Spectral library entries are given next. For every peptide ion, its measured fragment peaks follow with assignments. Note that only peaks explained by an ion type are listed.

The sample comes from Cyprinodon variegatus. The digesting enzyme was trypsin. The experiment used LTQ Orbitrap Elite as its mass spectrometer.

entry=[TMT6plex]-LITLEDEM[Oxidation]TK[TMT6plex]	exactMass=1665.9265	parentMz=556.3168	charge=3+
# mass/charge  norm. int. (%)  Annotation
456.339  100  b2
343.254  100  b1
230.170  77  cleaved tag
376.275  71  y1
477.323  56  y2
539.375  53  b3-H2O
914.539  51  b6
102.054  47  imm. E
670.470  46  b4
315.260  29  a1
799.515  28  b5
560.360  28  y3-CH4SO
1043.582  25  b7
459.313  19  y2-H2O
428.344  11  a2
230.160  11  y2-H2O^2
624.358  9  y3
303.678  9  y3-H2O^2
529.392  9  a3
642.476  8  a4
//
Assignment confidence: 0.99

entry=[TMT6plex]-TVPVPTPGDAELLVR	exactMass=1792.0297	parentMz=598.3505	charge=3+
# mass/charge  norm. int. (%)  Annotation
430.286  100  b2
626.408  43  b4
969.544  31  y9
872.473  25  y8
331.218  22  b1
700.433  21  y6
230.170  18  cleaved tag
171.112  14  int. PT-CO
175.119  13  y1
257.160  12  y2-NH3
815.458  12  y7
412.274  11  b2-H2O
270.108  10  int. PGD
402.290  10  a2
199.107  9  int. PT
527.337  8  b3
341.145  8  int. PGDA
387.271  7  y3
181.097  7  int. PT-H2O
314.171  6  int. AEL
//
Assignment confidence: 0.99